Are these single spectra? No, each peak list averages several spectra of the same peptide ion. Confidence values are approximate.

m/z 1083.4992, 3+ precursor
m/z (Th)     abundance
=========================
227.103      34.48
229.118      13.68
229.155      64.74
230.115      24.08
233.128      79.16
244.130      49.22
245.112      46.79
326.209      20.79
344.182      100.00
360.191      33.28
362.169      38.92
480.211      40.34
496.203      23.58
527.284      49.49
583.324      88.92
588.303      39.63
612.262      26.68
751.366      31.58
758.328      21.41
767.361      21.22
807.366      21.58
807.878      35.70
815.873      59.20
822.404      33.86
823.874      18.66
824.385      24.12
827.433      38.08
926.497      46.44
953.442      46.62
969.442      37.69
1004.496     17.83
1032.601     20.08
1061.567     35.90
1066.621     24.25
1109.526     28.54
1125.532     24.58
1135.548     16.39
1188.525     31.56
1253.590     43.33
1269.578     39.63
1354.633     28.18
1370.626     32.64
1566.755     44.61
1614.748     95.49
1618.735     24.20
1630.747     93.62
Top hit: GGEDGTLQGMLELM(ox)GLPYTGSGVM(ox)ASALSMDK
ID confidence: favoured, 80%
Could also be: GGEDGTLQGM(ox)LELMGLPYTGSGVM(ox)ASALSMDK (outside chance, 5%)
Species: Escherichia coli
Fragment ions (first sequence): int(ASA) (230.115), y2-H2O (244.130), y2-NH3 (245.112), int(PYT) (362.169), y4 (480.211), b7-H2O (612.262), y7 (751.366), b8 (758.328), y15^2 (767.361), y16-NH3^2 (807.366), y16-NH3^2+i (807.878), y16^2 (815.873), y8 (822.404), y9 (969.442), y10-CH4SO (1004.496), y11 (1125.532), b12 (1188.525), y13 (1269.578), y14 (1370.626), y16-CH4SO (1566.755), b16 (1618.735), y16 (1630.747)

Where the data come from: The specimen is from Escherichia coli. Fragmented using HCD.